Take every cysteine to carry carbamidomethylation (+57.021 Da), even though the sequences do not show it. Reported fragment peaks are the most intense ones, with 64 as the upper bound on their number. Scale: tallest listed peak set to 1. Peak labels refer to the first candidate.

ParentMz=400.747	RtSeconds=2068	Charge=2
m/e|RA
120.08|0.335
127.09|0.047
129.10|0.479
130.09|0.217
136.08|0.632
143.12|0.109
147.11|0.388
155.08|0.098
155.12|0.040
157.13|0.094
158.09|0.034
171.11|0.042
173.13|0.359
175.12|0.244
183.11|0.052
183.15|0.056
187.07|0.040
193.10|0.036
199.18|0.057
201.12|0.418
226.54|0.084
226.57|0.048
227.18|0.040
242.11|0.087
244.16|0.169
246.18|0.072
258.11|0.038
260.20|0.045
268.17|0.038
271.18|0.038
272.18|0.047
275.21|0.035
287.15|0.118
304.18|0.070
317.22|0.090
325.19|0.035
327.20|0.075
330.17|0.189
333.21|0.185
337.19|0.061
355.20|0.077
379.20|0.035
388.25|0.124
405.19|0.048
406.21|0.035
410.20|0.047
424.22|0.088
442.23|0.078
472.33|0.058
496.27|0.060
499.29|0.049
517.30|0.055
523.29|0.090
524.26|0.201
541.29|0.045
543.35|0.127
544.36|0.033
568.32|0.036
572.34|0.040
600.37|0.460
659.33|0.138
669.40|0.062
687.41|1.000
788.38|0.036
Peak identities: 147.11 (y1); 246.18 (y2); 333.21 (y3); 543.35 (y5); 272.18 (y5²⁺); 600.37 (y6); 687.41 (y7); 201.12 (b2); 355.20 (b4); 129.10 (y1-H2O); 130.09 (y1-NH3); 669.40 (y7-H2O); 183.11 (b2-H2O); 337.19 (b4-H2O); 173.13 (a2); 327.20 (a4); 127.09 (GP-CO internal); 155.08 (GP internal); 242.11 (SGP internal); 268.17 (GPL internal)
Proposed sequence: ISGPLSVK (high)
Modified residues: none
Calculated mass: 799.4804 Da
Backbone bonds with an ion: 7 of 7
Protein match: Oligoendopeptidase, pepF/M3 family (Ferpe_1906, H9UEL2)
Residues the ladder does not order: none

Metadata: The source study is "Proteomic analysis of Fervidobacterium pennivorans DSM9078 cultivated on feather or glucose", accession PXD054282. Sample organism: Fervidobacterium pennivorans DSM 9078. The sample: strain: DSM 9078; genome: CP003260. Protein cleavage by trypsin. Spectra were acquired on Orbitrap Exploris 480.